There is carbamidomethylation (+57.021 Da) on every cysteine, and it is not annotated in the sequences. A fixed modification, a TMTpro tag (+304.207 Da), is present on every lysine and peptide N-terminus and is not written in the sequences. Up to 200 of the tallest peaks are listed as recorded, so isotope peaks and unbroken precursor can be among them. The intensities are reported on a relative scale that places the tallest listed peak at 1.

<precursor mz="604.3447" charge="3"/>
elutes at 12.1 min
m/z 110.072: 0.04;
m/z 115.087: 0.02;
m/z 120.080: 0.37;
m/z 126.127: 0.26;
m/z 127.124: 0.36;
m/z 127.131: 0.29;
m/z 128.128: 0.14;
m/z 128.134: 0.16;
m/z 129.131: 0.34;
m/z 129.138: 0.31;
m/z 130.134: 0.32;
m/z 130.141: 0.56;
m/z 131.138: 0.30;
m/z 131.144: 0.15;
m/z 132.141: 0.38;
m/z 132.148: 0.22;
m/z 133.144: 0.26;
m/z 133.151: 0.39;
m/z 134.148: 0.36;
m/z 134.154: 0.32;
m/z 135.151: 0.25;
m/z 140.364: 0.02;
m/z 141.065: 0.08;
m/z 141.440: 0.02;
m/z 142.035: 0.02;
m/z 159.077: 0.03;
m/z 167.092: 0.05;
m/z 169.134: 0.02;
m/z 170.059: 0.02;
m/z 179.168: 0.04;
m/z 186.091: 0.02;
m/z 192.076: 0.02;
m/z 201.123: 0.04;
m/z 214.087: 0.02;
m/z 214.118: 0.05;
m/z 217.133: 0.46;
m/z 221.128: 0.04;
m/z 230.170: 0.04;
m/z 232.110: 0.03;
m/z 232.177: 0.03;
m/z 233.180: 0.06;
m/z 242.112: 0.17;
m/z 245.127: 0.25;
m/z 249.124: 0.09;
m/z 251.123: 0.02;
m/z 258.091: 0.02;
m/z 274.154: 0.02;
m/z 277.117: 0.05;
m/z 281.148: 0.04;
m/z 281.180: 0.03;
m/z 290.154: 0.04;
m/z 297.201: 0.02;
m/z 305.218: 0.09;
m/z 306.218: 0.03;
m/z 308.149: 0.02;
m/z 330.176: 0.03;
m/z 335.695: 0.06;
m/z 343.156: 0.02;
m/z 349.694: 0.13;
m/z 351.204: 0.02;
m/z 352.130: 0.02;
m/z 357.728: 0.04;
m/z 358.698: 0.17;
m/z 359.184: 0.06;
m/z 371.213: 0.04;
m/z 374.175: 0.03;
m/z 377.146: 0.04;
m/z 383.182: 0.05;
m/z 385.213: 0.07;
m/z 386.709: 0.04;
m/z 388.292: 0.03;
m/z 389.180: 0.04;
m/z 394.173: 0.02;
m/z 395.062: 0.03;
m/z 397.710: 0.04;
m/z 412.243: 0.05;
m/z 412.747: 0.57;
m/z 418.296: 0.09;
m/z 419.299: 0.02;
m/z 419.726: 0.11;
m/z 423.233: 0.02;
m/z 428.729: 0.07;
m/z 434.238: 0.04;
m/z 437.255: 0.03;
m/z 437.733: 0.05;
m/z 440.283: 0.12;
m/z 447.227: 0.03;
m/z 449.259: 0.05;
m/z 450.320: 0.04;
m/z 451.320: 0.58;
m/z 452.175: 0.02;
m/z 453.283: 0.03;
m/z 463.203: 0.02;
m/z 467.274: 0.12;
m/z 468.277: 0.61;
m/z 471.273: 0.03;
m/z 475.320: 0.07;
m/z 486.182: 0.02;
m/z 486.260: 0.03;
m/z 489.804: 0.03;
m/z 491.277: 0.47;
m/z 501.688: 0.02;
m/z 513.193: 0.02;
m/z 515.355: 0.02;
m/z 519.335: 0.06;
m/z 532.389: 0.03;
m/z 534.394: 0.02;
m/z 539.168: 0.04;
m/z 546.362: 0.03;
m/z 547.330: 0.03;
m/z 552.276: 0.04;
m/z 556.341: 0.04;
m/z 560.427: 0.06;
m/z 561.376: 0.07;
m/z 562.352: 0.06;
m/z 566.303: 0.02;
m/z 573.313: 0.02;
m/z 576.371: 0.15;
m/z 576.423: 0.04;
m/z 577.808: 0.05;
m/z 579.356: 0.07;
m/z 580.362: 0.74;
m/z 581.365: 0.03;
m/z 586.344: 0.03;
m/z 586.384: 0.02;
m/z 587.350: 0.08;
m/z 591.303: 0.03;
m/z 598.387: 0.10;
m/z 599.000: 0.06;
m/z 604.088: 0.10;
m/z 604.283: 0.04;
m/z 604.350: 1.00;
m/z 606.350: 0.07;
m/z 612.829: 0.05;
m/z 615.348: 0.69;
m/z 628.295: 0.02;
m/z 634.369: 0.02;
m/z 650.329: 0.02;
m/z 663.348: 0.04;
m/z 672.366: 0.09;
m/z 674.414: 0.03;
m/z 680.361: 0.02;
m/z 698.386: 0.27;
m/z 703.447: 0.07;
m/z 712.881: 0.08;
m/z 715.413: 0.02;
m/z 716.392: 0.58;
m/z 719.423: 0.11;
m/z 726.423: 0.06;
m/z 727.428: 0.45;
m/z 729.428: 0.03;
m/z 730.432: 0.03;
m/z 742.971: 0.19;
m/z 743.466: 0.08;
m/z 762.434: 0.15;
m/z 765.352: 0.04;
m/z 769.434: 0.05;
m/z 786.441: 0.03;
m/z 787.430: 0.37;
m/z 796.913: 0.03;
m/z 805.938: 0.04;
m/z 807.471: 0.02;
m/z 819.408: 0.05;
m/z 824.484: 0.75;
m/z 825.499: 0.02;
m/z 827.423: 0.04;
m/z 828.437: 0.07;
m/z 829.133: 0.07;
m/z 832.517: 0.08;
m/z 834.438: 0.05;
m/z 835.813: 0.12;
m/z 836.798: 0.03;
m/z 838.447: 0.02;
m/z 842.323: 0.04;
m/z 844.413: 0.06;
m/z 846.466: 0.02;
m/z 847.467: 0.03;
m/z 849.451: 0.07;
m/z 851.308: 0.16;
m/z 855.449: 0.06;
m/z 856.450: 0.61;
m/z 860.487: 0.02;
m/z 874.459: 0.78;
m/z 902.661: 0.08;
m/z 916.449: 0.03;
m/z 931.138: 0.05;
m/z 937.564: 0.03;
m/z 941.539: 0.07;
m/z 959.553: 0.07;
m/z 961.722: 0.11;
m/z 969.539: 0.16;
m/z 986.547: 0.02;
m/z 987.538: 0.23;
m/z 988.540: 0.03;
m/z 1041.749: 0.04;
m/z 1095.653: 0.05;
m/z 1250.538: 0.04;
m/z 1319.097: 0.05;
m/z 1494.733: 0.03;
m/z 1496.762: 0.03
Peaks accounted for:
451.32 → y1
580.36 → y2
727.43 → y3
824.48 → y4
412.75 → y4 2+
937.56 → y5
1095.65 → y7
468.28 → b1
615.35 → b2
716.39 → b3
787.43 → b4
874.46 → b5
987.54 → b6
562.35 → y2-H2O
807.47 → y4-NH3
698.39 → b3-H2O
856.45 → b5-H2O
969.54 → b6-H2O
440.28 → a1
587.35 → a2
846.47 → a5
959.55 → a6
141.07 → int(AS-H2O)
159.08 → int(AS)
201.12 → int(SL)
217.13 → int(PF-CO)
221.13 → int(FT-CO)
245.13 → int(PF)
249.12 → int(FT)
277.12 → int(FE)
120.08 → imm. F
126.13 → tag reporter
127.12 → tag reporter
127.13 → tag reporter
128.13 → tag reporter
128.13 → tag reporter
129.13 → tag reporter
129.14 → tag reporter
130.13 → tag reporter
130.14 → tag reporter
131.14 → tag reporter
131.14 → tag reporter
132.14 → tag reporter
132.15 → tag reporter
133.14 → tag reporter
133.15 → tag reporter
134.15 → tag reporter
134.15 → tag reporter
135.15 → tag reporter
581.37 → y2 isotope
988.54 → b6 isotope
Suggested sequence: YFTASLPFEK [secure]
Modified residues: only the fixed ones
Elemental formula: C75[13C]14H133N13[15N]4O22
Theoretical neutral mass: 1810.0162 Da
Precursor error: -2.2 ppm
Backbone bonds with an ion: 9 of 9
Organism: Homo sapiens
Precursor neutral mass: 1810.012 Da
Residues the ladder does not order: none

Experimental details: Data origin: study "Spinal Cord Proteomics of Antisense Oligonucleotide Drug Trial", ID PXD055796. This sample is of Homo sapiens origin. Recorded for this sample: run type: fraction series; material: spinal cord tissue; extract: high-pH reversed-phase peptide fraction; fraction: 25. Enzyme: trypsin. Fragmentation: HCD; instrument: Orbitrap Astral.